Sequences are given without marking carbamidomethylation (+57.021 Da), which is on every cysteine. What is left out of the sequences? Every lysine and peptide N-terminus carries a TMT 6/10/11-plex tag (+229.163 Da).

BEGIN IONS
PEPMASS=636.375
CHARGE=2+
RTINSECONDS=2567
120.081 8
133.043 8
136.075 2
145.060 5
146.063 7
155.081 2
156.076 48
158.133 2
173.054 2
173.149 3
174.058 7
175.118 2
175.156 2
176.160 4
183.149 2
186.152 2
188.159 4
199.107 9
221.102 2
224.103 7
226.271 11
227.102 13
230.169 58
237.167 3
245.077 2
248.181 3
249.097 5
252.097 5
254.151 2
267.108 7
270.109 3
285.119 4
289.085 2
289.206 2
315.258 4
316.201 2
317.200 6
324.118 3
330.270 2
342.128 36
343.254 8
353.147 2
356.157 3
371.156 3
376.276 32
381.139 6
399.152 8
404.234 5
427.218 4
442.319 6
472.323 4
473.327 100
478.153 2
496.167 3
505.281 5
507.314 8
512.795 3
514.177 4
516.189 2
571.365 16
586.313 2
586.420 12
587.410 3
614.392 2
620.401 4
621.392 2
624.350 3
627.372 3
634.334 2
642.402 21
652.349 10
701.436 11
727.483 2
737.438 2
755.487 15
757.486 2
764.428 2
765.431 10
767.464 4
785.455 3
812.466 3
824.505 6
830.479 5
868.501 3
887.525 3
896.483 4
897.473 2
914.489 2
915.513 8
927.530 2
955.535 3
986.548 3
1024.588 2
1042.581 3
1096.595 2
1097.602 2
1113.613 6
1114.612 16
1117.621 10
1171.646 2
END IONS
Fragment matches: y1 at 376.276; y2 at 507.314; y3 at 620.401; y4 at 767.464; y5 at 868.501; y6 at 955.535; b1 at 317.200; b2 at 404.234; b3 at 505.281; b4 at 652.349; b5 at 765.431; b6 at 896.483; b4-H2O at 634.334; a1 at 289.206; a4 at 624.350; a5 at 737.438; p-H2O²⁺ at 627.372; immonium F at 120.081; cleaved tag at 230.169
Plausible peptides:
  SSTFLMK, probability 99%
Calculated mass: 1270.7361 Da
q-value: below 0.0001
Organism: Homo sapiens

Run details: The sample was obtained from Homo sapiens. Conditions of this sample: strain: SaOS-2; material: osteosarcoma cells; tmt mix: MST4 overexpression and empty vector control, three replicates each. The proteins underwent trypsin digestion. Precursors were fragmented using HCD; instrument: Orbitrap Fusion.